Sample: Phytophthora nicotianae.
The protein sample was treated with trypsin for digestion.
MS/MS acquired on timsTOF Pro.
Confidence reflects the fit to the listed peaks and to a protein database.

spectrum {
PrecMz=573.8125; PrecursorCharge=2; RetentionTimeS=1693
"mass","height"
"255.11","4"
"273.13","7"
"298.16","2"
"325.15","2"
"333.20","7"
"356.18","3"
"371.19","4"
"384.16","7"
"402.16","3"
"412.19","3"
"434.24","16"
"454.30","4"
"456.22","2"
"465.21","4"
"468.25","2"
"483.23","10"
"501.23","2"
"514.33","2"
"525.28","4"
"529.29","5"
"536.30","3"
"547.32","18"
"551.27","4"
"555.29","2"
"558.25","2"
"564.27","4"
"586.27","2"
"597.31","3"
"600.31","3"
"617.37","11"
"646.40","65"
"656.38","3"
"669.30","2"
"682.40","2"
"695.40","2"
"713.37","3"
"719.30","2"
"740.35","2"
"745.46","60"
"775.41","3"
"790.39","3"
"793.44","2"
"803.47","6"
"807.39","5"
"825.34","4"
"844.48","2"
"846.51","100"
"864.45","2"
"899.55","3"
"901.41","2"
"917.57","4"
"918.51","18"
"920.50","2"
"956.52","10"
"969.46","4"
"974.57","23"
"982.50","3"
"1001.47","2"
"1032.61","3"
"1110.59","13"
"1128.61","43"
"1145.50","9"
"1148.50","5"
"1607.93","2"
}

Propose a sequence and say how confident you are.
GDGATVVLTWK (99%)

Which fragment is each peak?
- y7, 846.51
- y5, 646.40
- y6, 745.46
- y9, 974.57
- y4, 547.32
- y3, 434.24
- b6-18, 483.23
- b5-18, 384.16
- y2, 333.20
- y8, 917.57
- b7, 600.31
- b5, 402.16
- b10-18, 982.50
- y8-18, 899.55
- y10-18^2, 536.30
- b6, 501.23

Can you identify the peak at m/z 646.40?
m/z 646.40 corresponds to y5, i.e. the last 5 residues (VLTWK), charge 1+.

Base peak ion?
The ion y7 gives the peak at m/z 846.51; it corresponds to the last 7 residues (TVVLTWK), charge 1+.

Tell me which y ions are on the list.
y2, y3, y4, y5, y6, y7, y8 and y9.

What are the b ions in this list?
b5, b6 and b7.